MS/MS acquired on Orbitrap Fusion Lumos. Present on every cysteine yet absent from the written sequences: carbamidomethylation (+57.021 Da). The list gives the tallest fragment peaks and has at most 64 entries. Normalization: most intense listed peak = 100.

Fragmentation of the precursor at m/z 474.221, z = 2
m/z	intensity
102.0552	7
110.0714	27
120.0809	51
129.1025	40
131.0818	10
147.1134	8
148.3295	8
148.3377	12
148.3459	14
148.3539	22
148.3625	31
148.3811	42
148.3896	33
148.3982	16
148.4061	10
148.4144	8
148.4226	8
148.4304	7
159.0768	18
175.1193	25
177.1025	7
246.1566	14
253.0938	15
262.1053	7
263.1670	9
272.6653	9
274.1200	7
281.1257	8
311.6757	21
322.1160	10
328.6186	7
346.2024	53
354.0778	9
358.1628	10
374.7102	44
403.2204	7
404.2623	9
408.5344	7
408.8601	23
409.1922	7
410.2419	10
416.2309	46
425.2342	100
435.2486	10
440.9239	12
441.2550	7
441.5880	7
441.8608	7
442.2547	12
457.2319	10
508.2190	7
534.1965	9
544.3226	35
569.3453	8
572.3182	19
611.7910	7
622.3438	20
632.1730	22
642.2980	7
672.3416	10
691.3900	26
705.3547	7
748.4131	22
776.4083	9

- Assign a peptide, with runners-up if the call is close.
  TGFS(+79.97)ATRK (0.90) or TGFSAT(+79.97)RK (0.05)

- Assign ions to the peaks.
  120.0809 imm(F), 129.1025 y1-H2O, 131.0818 a2, 147.1134 y1, 159.0768 b2, 272.6653 y5-H3PO4^2, 346.2024 y6-H3PO4^2, 374.7102 y7-H3PO4^2, 404.2623 y3, 425.2342 precursor-H3PO4^2, 544.3226 y5-H3PO4, 642.2980 y5, 691.3900 y6-H3PO4, 748.4131 y7-H3PO4

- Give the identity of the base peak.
  The peak at m/z 425.2342 comes from precursor-H3PO4^2, that is, the whole peptide after loss of phosphoric acid.